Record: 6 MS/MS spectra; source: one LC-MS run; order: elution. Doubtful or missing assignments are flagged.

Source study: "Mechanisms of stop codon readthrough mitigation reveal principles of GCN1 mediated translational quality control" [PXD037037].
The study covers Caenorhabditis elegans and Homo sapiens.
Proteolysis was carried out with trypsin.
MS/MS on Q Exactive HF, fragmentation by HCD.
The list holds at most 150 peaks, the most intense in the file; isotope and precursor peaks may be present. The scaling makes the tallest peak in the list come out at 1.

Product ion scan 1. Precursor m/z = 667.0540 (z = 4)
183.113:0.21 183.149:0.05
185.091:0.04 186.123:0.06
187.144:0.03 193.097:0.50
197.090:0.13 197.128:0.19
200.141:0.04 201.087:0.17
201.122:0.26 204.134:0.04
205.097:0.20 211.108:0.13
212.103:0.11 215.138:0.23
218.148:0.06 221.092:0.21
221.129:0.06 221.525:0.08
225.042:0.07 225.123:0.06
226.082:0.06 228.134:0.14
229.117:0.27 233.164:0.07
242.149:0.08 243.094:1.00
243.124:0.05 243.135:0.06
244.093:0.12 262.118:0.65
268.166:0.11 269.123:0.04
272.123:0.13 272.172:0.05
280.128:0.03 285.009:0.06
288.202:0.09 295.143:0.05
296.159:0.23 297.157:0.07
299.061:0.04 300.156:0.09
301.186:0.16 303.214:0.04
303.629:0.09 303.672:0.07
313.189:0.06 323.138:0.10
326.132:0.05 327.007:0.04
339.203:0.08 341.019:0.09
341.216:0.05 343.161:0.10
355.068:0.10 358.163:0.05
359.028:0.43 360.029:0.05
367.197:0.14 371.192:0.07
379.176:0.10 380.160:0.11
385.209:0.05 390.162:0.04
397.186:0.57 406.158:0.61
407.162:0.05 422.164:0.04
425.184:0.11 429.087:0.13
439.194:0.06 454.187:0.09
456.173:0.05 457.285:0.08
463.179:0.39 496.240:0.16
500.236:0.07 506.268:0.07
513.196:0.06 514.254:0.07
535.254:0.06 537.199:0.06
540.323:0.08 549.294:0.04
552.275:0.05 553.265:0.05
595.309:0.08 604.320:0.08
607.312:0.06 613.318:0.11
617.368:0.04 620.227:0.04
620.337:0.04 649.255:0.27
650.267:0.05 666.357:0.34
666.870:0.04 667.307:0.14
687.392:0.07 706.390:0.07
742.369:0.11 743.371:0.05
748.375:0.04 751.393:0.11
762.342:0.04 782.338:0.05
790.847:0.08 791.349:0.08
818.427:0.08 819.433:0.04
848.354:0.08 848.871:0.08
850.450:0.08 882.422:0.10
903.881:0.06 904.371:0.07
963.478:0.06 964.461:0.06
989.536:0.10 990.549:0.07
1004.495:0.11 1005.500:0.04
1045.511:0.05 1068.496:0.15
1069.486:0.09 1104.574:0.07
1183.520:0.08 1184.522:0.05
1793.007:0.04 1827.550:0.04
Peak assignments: y2 204.134, y3 301.186, y4 457.285, y5 604.320, y6 751.393, y7 882.422, y9 1068.496, y10 1183.520, y13++ 762.342, y14++ 790.847, y15++ 848.354, b2 243.135, b4 385.209, b5 514.254, b6 613.318, b7 742.369, y2-H2O 186.123, y5-CH4SO 540.323, y6-CH4SO 687.392, y9-CH4SO 1004.495, y14-NH3++ 782.338, y16-NH3++ 903.881, b2-H2O 225.123, b3-H2O 296.159, b4-H2O 367.197, b5-H2O 496.240, b6-H2O 595.309, a2 215.138, b7 iso1 743.371, y14++ iso1 791.349, y9-CH4SO iso1 1005.500, y10 iso1 1184.522
Ranked matches:
1. ELAAEVEVQDGPNEDGEMFM[Oxidation]RPGK isolated at M+1 95%
Elemental formula: C111H174N30O42S2
Organism: Homo sapiens

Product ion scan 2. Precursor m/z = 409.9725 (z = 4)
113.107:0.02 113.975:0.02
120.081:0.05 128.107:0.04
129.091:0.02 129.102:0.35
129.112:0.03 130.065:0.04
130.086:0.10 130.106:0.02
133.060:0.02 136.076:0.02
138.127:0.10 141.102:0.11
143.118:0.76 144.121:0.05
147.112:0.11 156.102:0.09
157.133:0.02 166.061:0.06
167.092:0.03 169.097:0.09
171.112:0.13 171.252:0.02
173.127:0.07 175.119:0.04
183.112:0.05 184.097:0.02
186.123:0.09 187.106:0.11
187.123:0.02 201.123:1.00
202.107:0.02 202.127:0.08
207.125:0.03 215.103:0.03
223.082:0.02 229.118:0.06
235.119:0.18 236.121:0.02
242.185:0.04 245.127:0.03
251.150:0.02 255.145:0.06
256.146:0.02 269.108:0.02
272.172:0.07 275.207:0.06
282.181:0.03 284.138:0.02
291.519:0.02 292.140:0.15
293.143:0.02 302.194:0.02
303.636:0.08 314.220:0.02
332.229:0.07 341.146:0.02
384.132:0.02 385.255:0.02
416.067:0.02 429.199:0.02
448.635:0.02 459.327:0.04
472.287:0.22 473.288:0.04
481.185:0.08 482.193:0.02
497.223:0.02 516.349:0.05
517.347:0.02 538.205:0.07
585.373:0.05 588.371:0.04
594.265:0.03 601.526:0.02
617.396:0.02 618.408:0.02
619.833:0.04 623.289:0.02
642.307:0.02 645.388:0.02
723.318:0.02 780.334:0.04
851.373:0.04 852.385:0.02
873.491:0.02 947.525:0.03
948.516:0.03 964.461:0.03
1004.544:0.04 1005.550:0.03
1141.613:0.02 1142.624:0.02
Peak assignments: y1 147.112, y2 332.229, y4 516.349, y5 645.388, y7 873.491, y8 1004.544, y9 1141.613, y10++ 619.833, b2 171.112, y1-H2O 129.102, y1-NH3 130.086, y2-H2O 314.220, a2 143.118, internal-HMD 384.132, internal-DIEA 429.199, internal-PHMD 481.185, internal-PHMDI 594.265, a2 iso1 144.121, y8 iso1 1005.550, y9 iso1 1142.624
Ranked matches:
1. AVDIPHMDIEALK[Carbamidomethyl]K 70%

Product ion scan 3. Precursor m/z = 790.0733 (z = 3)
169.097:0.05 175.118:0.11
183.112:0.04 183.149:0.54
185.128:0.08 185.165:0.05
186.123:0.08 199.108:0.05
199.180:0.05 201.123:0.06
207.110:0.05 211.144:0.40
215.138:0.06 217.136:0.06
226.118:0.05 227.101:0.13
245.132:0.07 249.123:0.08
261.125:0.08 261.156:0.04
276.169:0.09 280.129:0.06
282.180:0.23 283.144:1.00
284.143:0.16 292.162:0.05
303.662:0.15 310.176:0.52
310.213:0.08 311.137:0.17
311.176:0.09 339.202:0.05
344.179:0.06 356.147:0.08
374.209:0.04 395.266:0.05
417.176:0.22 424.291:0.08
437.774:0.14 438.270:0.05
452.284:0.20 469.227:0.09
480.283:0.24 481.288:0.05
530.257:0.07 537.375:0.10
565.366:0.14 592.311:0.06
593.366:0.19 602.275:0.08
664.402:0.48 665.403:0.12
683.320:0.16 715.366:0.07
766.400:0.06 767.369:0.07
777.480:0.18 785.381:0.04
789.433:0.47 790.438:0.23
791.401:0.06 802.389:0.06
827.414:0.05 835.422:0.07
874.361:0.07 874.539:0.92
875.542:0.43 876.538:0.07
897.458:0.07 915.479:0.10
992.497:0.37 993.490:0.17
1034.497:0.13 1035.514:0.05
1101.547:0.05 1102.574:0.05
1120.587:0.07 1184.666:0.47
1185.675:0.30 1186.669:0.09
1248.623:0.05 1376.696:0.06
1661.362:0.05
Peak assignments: y2 310.176, y6 766.400, y8 992.497, y9 1120.587, y13++ 827.414, b5 602.275, b6 715.366, b7 802.389, b8 915.479, b9 1101.547, b10 1248.623, b11 1376.696, y9-H2O 1102.574, b7-NH3 785.381, b8-H2O 897.458, y2 iso1 311.176
Ranked matches:
1. SAEK[Carbamidomethyl]EISLWFKPEELVDYK 70%

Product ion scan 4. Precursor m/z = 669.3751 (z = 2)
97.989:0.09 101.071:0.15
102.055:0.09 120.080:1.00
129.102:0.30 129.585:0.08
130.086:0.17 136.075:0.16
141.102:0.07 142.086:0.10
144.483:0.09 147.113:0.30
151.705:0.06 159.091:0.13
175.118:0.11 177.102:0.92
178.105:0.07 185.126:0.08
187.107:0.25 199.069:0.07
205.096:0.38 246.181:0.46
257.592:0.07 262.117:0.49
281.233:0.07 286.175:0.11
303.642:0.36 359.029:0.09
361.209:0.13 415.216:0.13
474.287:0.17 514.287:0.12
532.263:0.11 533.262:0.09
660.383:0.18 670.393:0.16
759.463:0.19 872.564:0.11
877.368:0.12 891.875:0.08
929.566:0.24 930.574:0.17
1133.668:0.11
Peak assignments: y1 147.113, y2 246.181, y3 361.209, y4 474.287, y5 660.383, y6 759.463, y8 929.566, y10 1133.668, b2 205.096, b3 262.117, y1-H2O 129.102, y1-NH3 130.086, a2 177.102, internal-VK[Carboxymethyl] 286.175, internal-K[Carboxymethyl]LD 415.216, internal-VK[Carboxymethyl]LD 514.287, imm(F) 120.080, a2 iso1 178.105, y8 iso1 930.574
Ranked matches:
1. GFGFGLVK[Carboxymethyl]LDVK 75%

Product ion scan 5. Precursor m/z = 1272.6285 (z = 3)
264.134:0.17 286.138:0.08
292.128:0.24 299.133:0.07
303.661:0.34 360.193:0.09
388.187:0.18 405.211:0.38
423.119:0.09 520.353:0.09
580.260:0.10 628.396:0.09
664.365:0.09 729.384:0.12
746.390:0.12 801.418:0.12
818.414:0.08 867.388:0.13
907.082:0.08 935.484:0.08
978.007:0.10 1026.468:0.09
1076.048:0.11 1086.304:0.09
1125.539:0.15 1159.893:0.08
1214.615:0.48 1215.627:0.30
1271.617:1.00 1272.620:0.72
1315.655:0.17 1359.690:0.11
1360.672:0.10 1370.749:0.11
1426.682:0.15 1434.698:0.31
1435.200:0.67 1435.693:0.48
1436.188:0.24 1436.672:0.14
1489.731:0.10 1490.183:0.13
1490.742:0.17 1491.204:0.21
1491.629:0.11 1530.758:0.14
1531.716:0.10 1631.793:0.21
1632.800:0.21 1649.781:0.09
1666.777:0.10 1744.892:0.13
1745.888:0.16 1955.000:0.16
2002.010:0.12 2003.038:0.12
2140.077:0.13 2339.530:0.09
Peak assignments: y6 746.390, y10 1214.615, y11 1315.655, y13 1530.758, y14 1631.793, y15 1744.892, y18 2002.010, y25++ 1434.698, b2 292.128, b3 405.211, y12-NH3 1426.682, y26-H2O++ 1489.731, y26-NH3++ 1490.183, b3-NH3 388.187, b6-H2O 729.384, b7-NH3 801.418, a2 264.134, y10 iso1 1215.627, y25++ iso1 1435.200, y25++ iso2 1435.693, y25++ iso3 1436.188, y14 iso1 1632.800, y15 iso1 1745.888
Ranked matches:
1. QYLLTQAQPGPWEYHSAVLTSQTPEEIC[Carbamidomethyl]ANIIR isolated at M+2 55%
2. QYLLTQAQ[Deamidated]PGPWEYHSAVLTSQTPEEIC[Carbamidomethyl]ANIIR isolated at M+1 25%
3. QYLLTQ[Deamidated]AQPGPWEYHSAVLTSQTPEEIC[Carbamidomethyl]ANIIR isolated at M+1 10%
Either deamidation, or the instrument picked a heavier isotope.
Organism: Homo sapiens

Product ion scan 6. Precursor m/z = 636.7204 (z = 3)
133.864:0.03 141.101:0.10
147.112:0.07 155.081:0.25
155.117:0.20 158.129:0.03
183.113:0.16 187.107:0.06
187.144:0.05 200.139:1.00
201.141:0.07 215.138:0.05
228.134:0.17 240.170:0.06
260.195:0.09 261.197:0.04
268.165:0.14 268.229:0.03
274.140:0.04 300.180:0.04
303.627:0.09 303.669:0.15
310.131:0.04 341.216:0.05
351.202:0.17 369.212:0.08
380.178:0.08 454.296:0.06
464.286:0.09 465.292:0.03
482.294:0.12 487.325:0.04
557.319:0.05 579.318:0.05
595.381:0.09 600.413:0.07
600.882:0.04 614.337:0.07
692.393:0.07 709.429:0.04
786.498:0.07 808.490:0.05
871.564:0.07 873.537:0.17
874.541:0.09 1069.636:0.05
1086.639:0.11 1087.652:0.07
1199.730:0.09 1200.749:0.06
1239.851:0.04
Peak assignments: y1 147.112, y2 260.195, y3++ 187.144, y4 487.325, y5 600.413, y6 786.498, y7 873.537, y9 1086.639, y10 1199.730, b2 228.134, b7 709.429, y9-NH3 1069.636, b6-NH3 579.318, b7-NH3 692.393, a2 200.139, internal-PG 155.081, internal-VS 187.107, internal-IT 215.138, internal-IPG 268.165, internal-SK[Carboxymethyl] 274.140, internal-LLN 341.216, internal-PGIT 369.212, internal-PGITL 482.294, internal-PGITLL 595.381, a2 iso1 201.141, y2 iso1 261.197, y7 iso1 874.541
Ranked matches:
1. NIPGITLLNVSK[Carboxymethyl]LNILK 75%